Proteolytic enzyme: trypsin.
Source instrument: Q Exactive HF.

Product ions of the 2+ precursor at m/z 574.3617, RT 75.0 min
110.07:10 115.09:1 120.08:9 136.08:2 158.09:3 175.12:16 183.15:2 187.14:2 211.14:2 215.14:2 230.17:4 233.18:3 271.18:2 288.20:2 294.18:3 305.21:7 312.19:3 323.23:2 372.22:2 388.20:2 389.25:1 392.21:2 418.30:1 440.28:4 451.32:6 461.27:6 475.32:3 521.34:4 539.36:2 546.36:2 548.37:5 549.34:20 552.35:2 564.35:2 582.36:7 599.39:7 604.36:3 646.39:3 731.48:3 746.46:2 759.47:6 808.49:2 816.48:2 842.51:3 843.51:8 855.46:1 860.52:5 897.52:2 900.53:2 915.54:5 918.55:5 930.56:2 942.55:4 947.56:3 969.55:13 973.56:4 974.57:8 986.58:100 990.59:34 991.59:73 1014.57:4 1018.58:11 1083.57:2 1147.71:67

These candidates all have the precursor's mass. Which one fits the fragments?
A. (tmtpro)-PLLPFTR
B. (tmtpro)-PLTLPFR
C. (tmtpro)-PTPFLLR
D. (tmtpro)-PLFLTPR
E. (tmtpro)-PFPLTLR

Option E. Count of matched b and y ions: 2 for A, 2 for B, 4 for C, 2 for D and 9 for E.

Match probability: 0.99
Ion assignments: parent = 1147.71, b2 = 549.34, y1 = 175.12, Imm-F = 120.08, y5 = 599.39, whole tag = 305.21, y5-17 = 582.36, b4 = 759.47, b5 = 860.52, a2 = 521.34, b5-18 = 842.51, a4 = 731.48, y1-17 = 158.09, b3 = 646.39, y6 = 746.46, y3-17 = 372.22, y2 = 288.20, y2-17 = 271.18, y3 = 389.25